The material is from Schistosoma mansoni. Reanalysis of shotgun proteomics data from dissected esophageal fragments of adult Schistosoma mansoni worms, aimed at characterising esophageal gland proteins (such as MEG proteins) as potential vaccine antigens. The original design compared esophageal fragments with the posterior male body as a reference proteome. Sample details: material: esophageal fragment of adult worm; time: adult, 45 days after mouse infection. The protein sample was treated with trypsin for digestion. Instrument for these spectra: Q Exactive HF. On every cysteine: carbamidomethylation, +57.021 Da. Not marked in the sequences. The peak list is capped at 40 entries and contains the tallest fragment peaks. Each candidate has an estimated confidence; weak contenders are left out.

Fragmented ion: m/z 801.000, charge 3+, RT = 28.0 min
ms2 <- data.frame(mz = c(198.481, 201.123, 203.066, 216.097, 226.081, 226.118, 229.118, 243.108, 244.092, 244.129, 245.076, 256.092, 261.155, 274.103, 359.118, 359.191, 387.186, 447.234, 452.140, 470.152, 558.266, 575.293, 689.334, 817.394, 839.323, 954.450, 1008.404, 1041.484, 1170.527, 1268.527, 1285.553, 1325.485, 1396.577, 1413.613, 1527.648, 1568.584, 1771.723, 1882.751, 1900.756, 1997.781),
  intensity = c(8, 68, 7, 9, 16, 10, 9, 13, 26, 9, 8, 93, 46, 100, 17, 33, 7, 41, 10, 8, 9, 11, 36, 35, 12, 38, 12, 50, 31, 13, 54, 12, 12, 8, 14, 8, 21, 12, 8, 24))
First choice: ASDINEDENQDESHQNQWNK (near certain)
Elemental formula: C96H141N31O42; Monoisotopic mass: 2399.9850 Da; Share of listed intensity explained: 92%; Bonds covered: 15 of 19; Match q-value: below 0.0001; Species: Schistosoma mansoni; Precursor neutral mass: 2399.978 Da; Residues whose order the peaks leave open: A1-D3, D7-E8, N19-K20
Identified fragments: 274.103: b3, 256.092: b3-H2O, 201.123: DI-CO internal, 1285.553: y10, 1041.484: y8, 261.155: y2, 447.234: y3, 954.450: y7, 689.334: y5, 817.394: y6, 359.191: a4, 1170.527: y9, 244.092: NE internal, 1997.781: y16-NH3, 1771.723: y14, 359.118: NED internal, 226.081: NE-H2O internal, 1527.648: y12, 243.108: NQ internal, 1268.527: y10-NH3, 1396.577: y11-NH3, 1882.751: y15-H2O, 575.293: y4, 244.129: y2-NH3, 558.266: y4-NH3, 229.118: DI internal, 216.097: NE-CO internal, 1413.613: y11, 245.076: ED internal, 1900.756: y15, 203.066: SD internal, 387.186: b4